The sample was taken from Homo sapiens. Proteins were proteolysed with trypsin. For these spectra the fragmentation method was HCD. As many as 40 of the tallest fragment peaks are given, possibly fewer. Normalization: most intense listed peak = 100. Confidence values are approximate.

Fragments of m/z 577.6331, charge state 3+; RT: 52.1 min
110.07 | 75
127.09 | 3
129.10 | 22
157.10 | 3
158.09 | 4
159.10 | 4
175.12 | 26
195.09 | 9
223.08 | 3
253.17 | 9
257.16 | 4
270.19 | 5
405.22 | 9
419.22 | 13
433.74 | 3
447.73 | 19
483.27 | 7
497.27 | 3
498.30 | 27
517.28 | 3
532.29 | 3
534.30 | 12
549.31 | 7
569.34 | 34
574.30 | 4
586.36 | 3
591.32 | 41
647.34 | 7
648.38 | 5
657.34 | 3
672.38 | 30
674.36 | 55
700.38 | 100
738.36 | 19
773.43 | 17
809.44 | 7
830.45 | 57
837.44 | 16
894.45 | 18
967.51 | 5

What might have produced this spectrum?
IRIDAMHGVM(+15.99)GPYVR
ID confidence: near certain, 99%

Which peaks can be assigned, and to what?
175.12  y1
534.30  y4
591.32  y5
738.36  y6
270.19  b2
498.30  b4
569.34  b5
700.38  b6
837.44  b7
419.22  b7^2
447.73  b8^2
497.27  b9^2
158.09  y1-17
257.16  y2-17
517.28  y4-17
574.30  y5-17
674.36  y6-64
773.43  y7-64
830.45  y8-64
967.51  y9-64
253.17  b2-17
127.09  b2-17^2
672.38  a6
809.44  a7
129.10  internal-GV-28
157.10  internal-GV
195.09  internal-HG
110.07  immonium H

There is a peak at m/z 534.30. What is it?
For m/z 534.30, the assignment is y4: the last 4 residues (PYVR), charge 1+.

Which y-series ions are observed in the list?
y1, y4, y5 and y6.